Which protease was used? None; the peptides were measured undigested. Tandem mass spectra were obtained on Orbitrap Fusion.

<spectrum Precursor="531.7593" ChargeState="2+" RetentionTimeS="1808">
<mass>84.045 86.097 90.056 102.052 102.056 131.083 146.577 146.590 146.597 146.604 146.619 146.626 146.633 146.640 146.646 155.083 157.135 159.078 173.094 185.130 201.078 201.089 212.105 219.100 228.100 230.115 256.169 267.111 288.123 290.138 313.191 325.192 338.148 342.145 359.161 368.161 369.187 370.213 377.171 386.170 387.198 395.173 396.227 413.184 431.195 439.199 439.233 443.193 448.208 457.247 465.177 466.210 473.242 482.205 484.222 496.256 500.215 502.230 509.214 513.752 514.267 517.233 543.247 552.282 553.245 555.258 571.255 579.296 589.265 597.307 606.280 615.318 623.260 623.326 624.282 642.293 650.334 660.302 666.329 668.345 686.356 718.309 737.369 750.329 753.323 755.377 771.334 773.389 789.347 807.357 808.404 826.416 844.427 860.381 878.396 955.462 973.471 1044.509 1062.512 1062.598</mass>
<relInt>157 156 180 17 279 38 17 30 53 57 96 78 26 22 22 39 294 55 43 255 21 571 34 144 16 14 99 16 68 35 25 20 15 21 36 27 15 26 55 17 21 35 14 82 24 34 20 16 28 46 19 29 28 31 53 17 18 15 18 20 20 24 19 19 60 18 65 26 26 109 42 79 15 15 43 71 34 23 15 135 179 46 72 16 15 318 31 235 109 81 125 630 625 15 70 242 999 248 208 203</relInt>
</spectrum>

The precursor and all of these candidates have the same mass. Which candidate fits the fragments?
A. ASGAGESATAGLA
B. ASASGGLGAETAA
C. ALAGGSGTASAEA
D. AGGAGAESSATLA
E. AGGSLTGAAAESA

Answer: C

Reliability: 99%
What each peak is: immonium E-H2O (84.05), immonium L/I (86.10), y1 (90.06), immonium E (102.06), int GT-CO (131.08), int TA-H2O (155.08), a2 (157.14), int GT (159.08), int TA (173.09), b2 (185.13), y2-H2O (201.09), int GTA-H2O (212.11), y2 (219.10), int GTA (230.12), b3 (256.17), int SAE (288.12), y3 (290.14), b4 (313.19), y4-H2O (359.16), b5 (370.21), y4 (377.17), b6-H2O (439.23), y5 (448.21), b6 (457.25), b7-H2O (496.26), b7 (514.27), b8-H2O (597.31), y7 (606.28), b8 (615.32), b9-H2O (668.35), b9 (686.36), y9 (750.33), b10-H2O (755.38), b10 (773.39), y10-H2O (789.35), y10 (807.36), b11-H2O (826.42), b11 (844.43), y11-H2O (860.38), y11 (878.40), b12-H2O (955.46), b12 (973.47), parent (1062.51)